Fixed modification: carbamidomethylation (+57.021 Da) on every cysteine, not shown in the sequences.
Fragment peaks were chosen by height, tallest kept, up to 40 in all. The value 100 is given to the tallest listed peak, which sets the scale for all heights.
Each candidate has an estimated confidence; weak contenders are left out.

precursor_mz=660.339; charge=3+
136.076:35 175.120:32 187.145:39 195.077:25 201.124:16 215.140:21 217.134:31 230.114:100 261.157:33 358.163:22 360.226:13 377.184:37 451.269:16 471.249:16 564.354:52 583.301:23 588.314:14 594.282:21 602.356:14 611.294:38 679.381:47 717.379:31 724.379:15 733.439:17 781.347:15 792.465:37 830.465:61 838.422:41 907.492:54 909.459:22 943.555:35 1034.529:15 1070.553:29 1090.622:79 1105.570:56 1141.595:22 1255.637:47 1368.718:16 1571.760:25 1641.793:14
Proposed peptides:
1. PFQTHINAYDLDLYLR [99%]
Molecular formula: C92H135N23O26
Calculated mass: 1977.9949 Da
Share of listed intensity explained: 56%
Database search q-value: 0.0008
Protein match: Lysine--tRNA ligase (lysX1, A0ABY3YUJ0)
Protein positions: 820-835
Precursor neutral mass: 1977.995 Da
Order not fixed by the main ion series: P1-H5, Y14-L15
Peak assignments: 136.076 is imm Y; 175.120 is y(1); 217.134 is a(2); 230.114 is int(QT); 377.184 is int(FQT); 451.269 is y(3); 564.354 is y(4); 583.301 is a(5); 594.282 is b(10)^2+; 611.294 is b(5); 679.381 is y(5); 724.379 is b(6); 792.465 is y(6); 838.422 is b(7); 907.492 is y(7); 909.459 is b(8); 1070.553 is y(8); 1141.595 is y(9); 1255.637 is y(10); 1368.718 is y(11)

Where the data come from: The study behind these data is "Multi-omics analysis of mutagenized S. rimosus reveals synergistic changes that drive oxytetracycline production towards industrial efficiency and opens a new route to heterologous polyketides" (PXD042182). The sample is from Streptomyces rimosus subsp. rimosus. Sample details: material: cells. The proteins had been digested by trypsin. The data come from Q Exactive HF. Processing: isotope clusters collapsed and converted to charge 1; other peaks left as measured.